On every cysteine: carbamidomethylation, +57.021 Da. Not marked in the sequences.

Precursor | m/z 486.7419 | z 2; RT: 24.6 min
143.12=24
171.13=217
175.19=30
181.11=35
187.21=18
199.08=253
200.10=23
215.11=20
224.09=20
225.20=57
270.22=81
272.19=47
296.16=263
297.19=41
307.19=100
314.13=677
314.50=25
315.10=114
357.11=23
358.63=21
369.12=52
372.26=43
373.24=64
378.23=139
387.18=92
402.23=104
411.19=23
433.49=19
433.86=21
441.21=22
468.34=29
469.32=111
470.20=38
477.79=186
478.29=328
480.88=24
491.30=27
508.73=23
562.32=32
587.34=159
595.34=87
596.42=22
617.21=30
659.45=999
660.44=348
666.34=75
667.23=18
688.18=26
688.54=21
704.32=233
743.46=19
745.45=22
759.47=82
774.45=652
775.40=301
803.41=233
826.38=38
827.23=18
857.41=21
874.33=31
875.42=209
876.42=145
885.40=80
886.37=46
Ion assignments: 307.19 [y_2+ +CK]; 378.23 [y_3+ +A]; 491.30 [y_4+ +L]; 562.32 [y_5+ +A]; 659.45 [y_6+ +P]; 774.45 [y_7+ +D]; 875.42 [y_8+ +T]; 199.08 [b_2+ +PT]; 314.13 [b_3+ +D]; 411.19 [b_4+ +P]; 595.34 [b_6+ +AL]; 666.34 [b_7+ +A]; 826.38 [b_8+ +C]; 857.41 [y_8-H2O+]; 181.11 [b_2-H2O+]; 296.16 [b_3-H2O+]; 171.13 [a_2+]; 477.79 [prec-H2O++]; 596.42 [b_6+ isotope]; 660.44 [y_6+ isotope]; 667.23 [b_7+ isotope]; 775.40 [y_7+ isotope]; 827.23 [b_8+ isotope]; 876.42 [y_8+ isotope]
Sequences that fit:
- PTDPALACK (secure, 99%)
Modified residues: only the fixed ones; Elemental formula: C41H69N11O14S; Calculated monoisotopic mass: 971.4746 Da; Error: -5.5 ppm; Cleavages seen: 8 of 8; Order taken from the database: none

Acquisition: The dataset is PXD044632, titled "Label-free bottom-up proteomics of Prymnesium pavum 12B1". Sample from Prymnesium parvum. Sample details: strain: 12B1; material: lyophilized cell pellet; extract: tryptic peptides (urea/SDS lysate). The proteins underwent trypsin digestion. Spectra were recorded on Orbitrap Fusion using CID fragmentation. MS2 resolution: low (0.5 m/z tolerance).